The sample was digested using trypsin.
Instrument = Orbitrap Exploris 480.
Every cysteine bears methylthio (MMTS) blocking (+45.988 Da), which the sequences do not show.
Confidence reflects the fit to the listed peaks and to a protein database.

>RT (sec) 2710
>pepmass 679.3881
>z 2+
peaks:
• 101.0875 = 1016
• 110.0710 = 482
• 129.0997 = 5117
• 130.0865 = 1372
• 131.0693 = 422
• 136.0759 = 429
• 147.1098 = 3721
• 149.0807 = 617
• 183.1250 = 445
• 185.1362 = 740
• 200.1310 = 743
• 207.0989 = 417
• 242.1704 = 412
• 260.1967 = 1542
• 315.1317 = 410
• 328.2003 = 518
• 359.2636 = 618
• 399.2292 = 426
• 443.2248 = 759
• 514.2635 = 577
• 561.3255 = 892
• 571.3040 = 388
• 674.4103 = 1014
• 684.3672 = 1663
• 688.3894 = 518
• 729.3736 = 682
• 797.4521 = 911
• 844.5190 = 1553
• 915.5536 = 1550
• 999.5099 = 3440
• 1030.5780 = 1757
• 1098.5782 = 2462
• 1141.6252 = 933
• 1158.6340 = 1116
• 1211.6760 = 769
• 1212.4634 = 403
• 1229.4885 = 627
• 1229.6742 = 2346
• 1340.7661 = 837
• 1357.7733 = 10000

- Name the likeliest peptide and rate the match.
  KAQDAGLLSDVIK
Confidence: confident
Other candidates: none

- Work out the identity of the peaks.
  260.1967 = y2, 359.2636 = y3, 561.3255 = y5, 674.4103 = y6, 844.5190 = y8, 915.5536 = y9, 1030.5780 = y10, 1158.6340 = y11, 1229.6742 = y12, 328.2003 = b3, 443.2248 = b4, 514.2635 = b5, 684.3672 = b7, 797.4521 = b8, 399.2292 = b8²⁺, 999.5099 = b10, 1098.5782 = b11, 130.0865 = y1-NH3, 571.3040 = y11-NH3²⁺, 1357.7733 = p, 315.1317 = internal-AQD

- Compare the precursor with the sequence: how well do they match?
  The deviation from the calculated m/z of 679.3879 is +0.3 ppm.

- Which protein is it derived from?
  Trifunctional enzyme subunit beta, mitochondrial (EOD39_14722, A0A662YMH9, Acipenser ruthenus), residues 222 to 234; it is shared, with other genes numbering 2.